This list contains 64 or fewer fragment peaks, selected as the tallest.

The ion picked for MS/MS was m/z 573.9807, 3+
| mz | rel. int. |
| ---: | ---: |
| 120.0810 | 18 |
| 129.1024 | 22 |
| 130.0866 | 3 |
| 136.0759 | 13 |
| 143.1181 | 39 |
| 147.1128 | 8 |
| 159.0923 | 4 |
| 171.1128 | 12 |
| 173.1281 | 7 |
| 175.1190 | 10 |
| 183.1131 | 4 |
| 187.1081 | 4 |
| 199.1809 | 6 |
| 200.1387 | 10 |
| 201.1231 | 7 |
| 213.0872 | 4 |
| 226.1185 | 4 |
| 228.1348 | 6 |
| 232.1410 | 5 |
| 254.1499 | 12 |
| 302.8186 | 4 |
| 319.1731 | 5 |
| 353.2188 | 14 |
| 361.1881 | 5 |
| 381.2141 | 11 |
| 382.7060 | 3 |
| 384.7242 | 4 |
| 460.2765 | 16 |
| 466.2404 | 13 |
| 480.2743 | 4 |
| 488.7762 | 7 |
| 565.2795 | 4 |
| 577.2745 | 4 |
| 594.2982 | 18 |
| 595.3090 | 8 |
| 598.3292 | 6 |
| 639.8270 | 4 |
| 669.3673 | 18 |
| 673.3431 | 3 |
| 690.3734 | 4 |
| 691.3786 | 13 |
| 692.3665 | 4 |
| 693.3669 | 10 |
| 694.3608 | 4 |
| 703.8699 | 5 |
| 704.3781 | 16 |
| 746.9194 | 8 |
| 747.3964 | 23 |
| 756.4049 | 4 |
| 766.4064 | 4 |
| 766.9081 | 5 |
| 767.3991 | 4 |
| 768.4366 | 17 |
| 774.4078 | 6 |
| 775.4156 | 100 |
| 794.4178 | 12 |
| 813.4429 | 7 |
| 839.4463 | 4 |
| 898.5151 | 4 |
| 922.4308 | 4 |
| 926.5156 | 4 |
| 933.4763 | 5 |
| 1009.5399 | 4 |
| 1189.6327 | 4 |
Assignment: AVGFRPQGITVQFSGR
Conf.: 99%
Modifications: none
Formula: C77H122N24O21
Monoisotopic mass: 1718.9216 Da
Matched intensity: 50%
Stretches of unproven order: A1-V2, F4-R5, P6-Q7
Annotation: 175.1190 y1, 232.1410 y2, 319.1731 y3, 466.2404 y4, 594.2982 y5, 693.3669 y6, 794.4178 y7, 1189.6327 y11, 775.4156 y14(2+), 171.1128 b2, 228.1348 b3, 756.4049 b7, 813.4429 b8, 926.5156 b9, 577.2745 y5-NH3, 766.4064 y14-H2O(2+), 766.9081 y14-NH3(2+), 143.1181 a2, 200.1387 a3, 173.1281 int(TV-CO), 183.1131 int(TV-H2O), 201.1231 int(TV), 226.1185 int(PQ), 120.0810 imm(F)

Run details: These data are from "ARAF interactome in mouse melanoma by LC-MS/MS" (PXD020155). Organism(s): Mus musculus. The sample: strain: NRAS-mutated mouse melanoma cells; material: cultured melanoma cells; medium: HAM F-12 with 10% fetal bovine serum; extract: anti-ARAF immunoprecipitation, on-bead tryptic digest. Proteolysis was carried out with trypsin. Acquisition details: instrument Q Exactive HF-X, fragmentation HCD.